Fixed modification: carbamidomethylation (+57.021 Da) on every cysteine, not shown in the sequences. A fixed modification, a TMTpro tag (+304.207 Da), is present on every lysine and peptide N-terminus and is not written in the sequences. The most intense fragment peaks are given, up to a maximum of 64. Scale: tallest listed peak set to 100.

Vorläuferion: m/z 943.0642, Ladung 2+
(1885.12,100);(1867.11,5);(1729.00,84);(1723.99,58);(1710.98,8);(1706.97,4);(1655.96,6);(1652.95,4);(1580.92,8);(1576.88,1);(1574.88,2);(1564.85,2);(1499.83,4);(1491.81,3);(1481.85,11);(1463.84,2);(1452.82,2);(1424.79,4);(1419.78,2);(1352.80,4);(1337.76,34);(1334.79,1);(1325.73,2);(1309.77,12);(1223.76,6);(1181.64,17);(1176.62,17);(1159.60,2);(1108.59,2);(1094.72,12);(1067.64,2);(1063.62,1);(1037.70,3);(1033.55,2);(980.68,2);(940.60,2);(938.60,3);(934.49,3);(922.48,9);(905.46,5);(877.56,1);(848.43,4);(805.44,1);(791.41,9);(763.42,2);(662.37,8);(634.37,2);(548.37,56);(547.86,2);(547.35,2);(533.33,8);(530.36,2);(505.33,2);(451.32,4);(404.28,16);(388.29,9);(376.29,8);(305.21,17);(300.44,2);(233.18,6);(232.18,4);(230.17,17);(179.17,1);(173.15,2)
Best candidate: VEEEGGKPK (prob. 99%)
Mods: only the fixed ones
Formula: C65[13C]21H144N14[15N]6O25
Monoisotopic mass: 1884.1138 Da
Precursor mass error: +0.0 ppm
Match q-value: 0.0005
Protein: Myosin light chain kinase 3 (MYLK3, Q32MK0)
Protein positions: 164-172
Organism: Homo sapiens
Peak annotations:
1885.12,precursor
548.37,y2
1337.76,b7
305.21,intact tag
404.28,b1
1094.72,y5
1309.77,a7
1481.85,y8
791.41,b4
533.33,b2
662.37,b3
376.29,a1
1223.76,y6
905.46,b6
451.32,y1
1352.80,y7
848.43,b5
1037.70,y4
980.68,y3
763.42,a4
530.36,y2-H2O
547.86,y5++
634.37,a3
1463.84,y8-H2O
547.35,int. GGK
505.33,a2
1334.79,y7-H2O

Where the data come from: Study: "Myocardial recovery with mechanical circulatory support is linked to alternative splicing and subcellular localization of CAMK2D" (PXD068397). Biological source: Homo sapiens. enzyme=trypsin. Instrument used: Q Exactive HF-X. Where isotope peaks gave a fragment's charge, it was converted to its singly charged m/z.